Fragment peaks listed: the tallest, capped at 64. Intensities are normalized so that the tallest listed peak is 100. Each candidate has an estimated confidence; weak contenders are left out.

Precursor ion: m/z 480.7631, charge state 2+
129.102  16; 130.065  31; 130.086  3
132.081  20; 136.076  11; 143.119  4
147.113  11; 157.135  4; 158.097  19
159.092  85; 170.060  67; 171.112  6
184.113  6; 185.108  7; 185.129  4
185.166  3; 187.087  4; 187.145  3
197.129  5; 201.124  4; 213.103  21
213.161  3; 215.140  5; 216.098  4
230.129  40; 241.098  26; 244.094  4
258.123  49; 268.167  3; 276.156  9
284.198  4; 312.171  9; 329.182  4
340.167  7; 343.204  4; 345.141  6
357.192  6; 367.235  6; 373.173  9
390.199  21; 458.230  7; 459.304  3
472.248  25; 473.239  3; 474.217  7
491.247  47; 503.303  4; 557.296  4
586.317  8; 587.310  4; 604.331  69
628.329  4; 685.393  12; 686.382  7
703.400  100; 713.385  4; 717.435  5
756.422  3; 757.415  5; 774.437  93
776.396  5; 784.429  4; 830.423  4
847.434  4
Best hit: WAVLTNEK (99%)
Monoisotopic mass: 959.5076 Da; Error: +4.2 ppm; Bonds covered: 7 of 7; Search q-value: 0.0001; Protein match: NAD(P)H: rubredoxin oxidoreductase (NPOR) (MMP1259, Q6LXT8); Residues: 257-264; Taxon: Methanococcus maripaludis; Measured neutral mass: 959.512 Da; Residues the ladder does not order: none
Explained peaks:
129.102  16 y1-18; 130.065  31 unknown; 130.086  3 y1-17
132.081  20 unknown; 136.076  11 unknown; 143.119  4 internal AV-28
147.113  11 y1; 157.135  4 unknown; 158.097  19 unknown
159.092  85 W immonium; 170.060  67 unknown; 171.112  6 internal AV
184.113  6 unknown; 185.108  7 unknown; 185.129  4 unknown
185.166  3 internal VL-28; 187.087  4 unknown; 187.145  3 internal LT-28
197.129  5 internal LT-18; 201.124  4 unknown; 213.103  21 unknown
213.161  3 internal VL; 215.140  5 internal LT; 216.098  4 internal TN
230.129  40 a2; 241.098  26 unknown; 244.094  4 internal NE
258.123  49 b2; 268.167  3 unknown; 276.156  9 y2
284.198  4 internal AVL; 312.171  9 unknown; 329.182  4 internal LTN
340.167  7 unknown; 343.204  4 unknown; 345.141  6 internal TNE
357.192  6 b3; 367.235  6 unknown; 373.173  9 y3-17
390.199  21 y3; 458.230  7 unknown; 459.304  3 unknown
472.248  25 parent-17^2; 473.239  3 y4-18; 474.217  7 y4-17
491.247  47 y4; 503.303  4 unknown; 557.296  4 unknown
586.317  8 y5-18; 587.310  4 y5-17; 604.331  69 y5
628.329  4 unknown; 685.393  12 y6-18; 686.382  7 unknown
703.400  100 y6; 713.385  4 unknown; 717.435  5 unknown
756.422  3 y7-18; 757.415  5 y7-17; 774.437  93 y7
776.396  5 unknown; 784.429  4 unknown; 830.423  4 unknown
847.434  4 unknown

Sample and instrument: Species in the dataset: Nitratidesulfovibrio vulgaris str. Hildenborough and Methanococcus maripaludis S2. Sample conditions: treatment: monoculture; material: whole cells; medium: CCMA medium, anaerobic, 37 °C; time: stationary phase. The digestion used trypsin. The instrument was Orbitrap Exploris 480, and the fragmentation method was HCD.